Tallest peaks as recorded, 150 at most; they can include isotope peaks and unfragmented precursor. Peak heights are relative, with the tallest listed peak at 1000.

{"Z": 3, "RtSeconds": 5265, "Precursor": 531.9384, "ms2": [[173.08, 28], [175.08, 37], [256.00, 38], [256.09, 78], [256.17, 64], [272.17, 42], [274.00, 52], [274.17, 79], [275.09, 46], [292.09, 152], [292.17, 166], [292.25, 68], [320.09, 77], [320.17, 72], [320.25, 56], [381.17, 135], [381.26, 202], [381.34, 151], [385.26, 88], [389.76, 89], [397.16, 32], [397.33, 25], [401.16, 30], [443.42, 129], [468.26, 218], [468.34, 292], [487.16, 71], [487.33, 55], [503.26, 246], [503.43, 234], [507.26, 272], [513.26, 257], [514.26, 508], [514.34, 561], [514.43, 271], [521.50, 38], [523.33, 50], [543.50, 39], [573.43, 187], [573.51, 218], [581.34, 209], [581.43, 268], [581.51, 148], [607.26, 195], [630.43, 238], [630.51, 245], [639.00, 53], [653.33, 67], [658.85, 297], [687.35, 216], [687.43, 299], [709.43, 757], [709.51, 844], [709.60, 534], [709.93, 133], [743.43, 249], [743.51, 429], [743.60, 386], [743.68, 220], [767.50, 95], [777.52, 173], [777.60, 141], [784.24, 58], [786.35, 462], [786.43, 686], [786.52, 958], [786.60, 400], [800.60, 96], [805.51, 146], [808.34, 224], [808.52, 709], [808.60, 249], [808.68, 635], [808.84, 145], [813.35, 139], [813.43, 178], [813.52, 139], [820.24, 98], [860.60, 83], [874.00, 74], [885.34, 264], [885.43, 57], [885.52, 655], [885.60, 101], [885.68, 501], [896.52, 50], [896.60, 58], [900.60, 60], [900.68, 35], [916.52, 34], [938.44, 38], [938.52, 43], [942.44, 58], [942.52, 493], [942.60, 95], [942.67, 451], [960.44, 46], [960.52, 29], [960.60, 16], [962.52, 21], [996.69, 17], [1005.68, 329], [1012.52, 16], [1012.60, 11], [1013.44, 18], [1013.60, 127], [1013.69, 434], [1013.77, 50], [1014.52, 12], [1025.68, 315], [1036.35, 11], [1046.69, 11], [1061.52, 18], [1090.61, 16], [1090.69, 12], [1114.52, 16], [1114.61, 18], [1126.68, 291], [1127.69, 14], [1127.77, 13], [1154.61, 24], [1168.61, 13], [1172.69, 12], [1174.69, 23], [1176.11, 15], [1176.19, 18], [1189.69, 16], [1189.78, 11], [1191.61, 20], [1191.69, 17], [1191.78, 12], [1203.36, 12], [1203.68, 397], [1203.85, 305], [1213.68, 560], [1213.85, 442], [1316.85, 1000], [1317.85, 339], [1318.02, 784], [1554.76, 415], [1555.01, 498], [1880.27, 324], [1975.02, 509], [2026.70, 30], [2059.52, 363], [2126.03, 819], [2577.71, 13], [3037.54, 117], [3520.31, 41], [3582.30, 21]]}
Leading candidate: LEDDDVVVGAISSFK (0.90)
Elemental formula: C70H112N16O26
Mass error: +0.0 ppm
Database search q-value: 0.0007
Protein match: DNA topoisomerase (ATP-hydrolyzing) (gyrA, A0AAE2EHM6)
Residues: 707-721
Neutral mass: 1592.793 Da
Order taken from the database: L1-V6, S13-K15
Peak labels: 381.26 (y(3)); 468.34 (y(4)); 581.43 (y(5)); 709.51 (y(7)); 808.52 (y(8)); 687.43 (b(6)); 786.52 (b(7)); 885.52 (b(8)); 443.42 (b(8)^2); 942.52 (b(9)); 1013.69 (b(10)); 507.26 (b(10)^2); 1126.68 (b(11)); 1213.68 (b(12)); 607.26 (b(12)^2); 1127.69 (b(11)+i)

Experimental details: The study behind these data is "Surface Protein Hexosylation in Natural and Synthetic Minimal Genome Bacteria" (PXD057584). Organisms in this study: Mycoplasmoides genitalium G37 and Mycoplasma mycoides subsp. capri str. GM12. For digestion, trypsin was used. These spectra were measured on LTQ Orbitrap Velos Pro. Fragment m/z values are accurate only to about 0.5.